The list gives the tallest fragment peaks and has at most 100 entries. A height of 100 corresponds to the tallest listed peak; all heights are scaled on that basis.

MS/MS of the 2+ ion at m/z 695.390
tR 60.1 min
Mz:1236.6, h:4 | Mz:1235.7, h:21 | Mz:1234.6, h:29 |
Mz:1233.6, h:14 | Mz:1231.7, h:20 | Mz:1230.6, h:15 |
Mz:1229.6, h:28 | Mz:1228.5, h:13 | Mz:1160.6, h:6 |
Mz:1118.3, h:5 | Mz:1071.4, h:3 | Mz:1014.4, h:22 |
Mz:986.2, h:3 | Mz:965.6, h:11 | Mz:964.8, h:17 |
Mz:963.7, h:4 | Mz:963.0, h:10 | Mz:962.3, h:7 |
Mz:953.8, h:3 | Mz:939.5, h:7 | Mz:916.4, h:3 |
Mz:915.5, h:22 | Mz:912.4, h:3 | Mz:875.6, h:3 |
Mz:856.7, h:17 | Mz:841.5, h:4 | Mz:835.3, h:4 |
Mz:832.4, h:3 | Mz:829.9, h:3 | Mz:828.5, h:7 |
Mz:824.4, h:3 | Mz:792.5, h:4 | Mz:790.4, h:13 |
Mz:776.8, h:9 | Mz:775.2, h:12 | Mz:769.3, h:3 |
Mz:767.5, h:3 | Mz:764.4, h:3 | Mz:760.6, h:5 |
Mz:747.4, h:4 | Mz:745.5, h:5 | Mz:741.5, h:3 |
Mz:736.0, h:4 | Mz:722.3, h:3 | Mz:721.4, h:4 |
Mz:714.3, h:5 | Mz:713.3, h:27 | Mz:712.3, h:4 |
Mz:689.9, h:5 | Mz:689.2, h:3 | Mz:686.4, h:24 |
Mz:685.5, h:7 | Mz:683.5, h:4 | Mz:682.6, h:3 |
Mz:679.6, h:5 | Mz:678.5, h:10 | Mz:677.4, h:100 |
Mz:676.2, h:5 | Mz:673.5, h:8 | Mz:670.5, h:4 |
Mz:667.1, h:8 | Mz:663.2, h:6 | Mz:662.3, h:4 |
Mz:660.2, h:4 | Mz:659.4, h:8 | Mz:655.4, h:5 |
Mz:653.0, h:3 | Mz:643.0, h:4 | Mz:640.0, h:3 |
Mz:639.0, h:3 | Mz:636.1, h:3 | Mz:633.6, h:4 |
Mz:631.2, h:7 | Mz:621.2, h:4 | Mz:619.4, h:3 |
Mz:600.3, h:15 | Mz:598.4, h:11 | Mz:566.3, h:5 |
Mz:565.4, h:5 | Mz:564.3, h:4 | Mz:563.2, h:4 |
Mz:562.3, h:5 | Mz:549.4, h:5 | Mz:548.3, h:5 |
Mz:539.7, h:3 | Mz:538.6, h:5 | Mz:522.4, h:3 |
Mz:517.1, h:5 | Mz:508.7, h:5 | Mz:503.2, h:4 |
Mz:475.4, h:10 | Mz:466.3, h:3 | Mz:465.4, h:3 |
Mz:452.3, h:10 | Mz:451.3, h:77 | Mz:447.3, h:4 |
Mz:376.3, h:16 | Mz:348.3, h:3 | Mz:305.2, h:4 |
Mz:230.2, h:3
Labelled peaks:
ion	m/z
y1	451.3
y2	600.3
y3	713.3
y5	915.5
y6	1014.4
b1	376.3
b2	475.4
b3	562.3
b4	677.4
b5	790.4
b6	939.5
b4-18	659.4
a1	348.3
a2	447.3
p-18^2	686.4
y1 13C	452.3
b4-18 13C	660.2
b4 13C	678.5
y3 13C	714.3
y5 13C	916.4
Proposed sequence: (tmtpro)-AVSDIC(mmts)K(tmtpro) (confident, 99%)
Modifications: a TMTpro tag on the N-terminus, methylthio (MMTS) blocking on C6 and a TMTpro tag on K7 | Elemental formula: C47[13C]14H106N10[15N]4O17S2 | Explained intensity: 43% | Bond coverage: 6 of 6 | Residues the ladder does not order: none

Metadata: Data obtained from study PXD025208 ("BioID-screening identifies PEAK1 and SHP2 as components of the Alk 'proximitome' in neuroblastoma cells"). Organism(s): Homo sapiens. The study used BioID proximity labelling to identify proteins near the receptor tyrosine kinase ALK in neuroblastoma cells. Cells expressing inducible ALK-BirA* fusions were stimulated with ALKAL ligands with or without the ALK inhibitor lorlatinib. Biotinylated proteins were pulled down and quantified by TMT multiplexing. Recorded for this sample: strain: neuroblastoma cell line expressing inducible ALK-BirA*; material: cells; extract: streptavidin pull-down of biotinylated proteins. Digest: trypsin. How were the spectra acquired? On Orbitrap Fusion Lumos, using CID. Low-resolution MS/MS; allow 0.5 m/z on fragment masses.